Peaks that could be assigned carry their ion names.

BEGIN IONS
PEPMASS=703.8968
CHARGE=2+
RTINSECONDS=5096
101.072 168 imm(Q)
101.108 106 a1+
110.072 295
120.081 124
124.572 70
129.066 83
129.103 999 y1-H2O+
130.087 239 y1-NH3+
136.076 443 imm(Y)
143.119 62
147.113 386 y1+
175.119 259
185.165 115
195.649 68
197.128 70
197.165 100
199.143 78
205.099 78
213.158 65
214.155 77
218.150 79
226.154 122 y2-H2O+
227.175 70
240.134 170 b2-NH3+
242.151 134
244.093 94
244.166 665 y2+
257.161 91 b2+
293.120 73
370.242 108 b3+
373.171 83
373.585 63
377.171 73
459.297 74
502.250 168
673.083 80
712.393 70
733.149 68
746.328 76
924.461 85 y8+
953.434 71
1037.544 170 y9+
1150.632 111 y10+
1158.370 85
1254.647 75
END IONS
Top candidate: KQIIITSDTYPK (fairly high, 90%)
Formula: C64H107N15O20
Calculated mass: 1405.7817 Da
Precursor error: -1.9 ppm
Source protein: Chromosomal replication initiator protein DnaA (dnaA, Q7WDJ9)
Protein positions: 274-285
Measured neutral mass: 1405.779 Da

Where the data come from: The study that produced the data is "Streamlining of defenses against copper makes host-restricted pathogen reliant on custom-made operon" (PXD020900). Organism: Bordetella bronchiseptica. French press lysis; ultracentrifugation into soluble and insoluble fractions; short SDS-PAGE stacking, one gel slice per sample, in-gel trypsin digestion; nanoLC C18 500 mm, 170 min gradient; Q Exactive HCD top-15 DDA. Protease used: trypsin. Spectrometer: Q Exactive.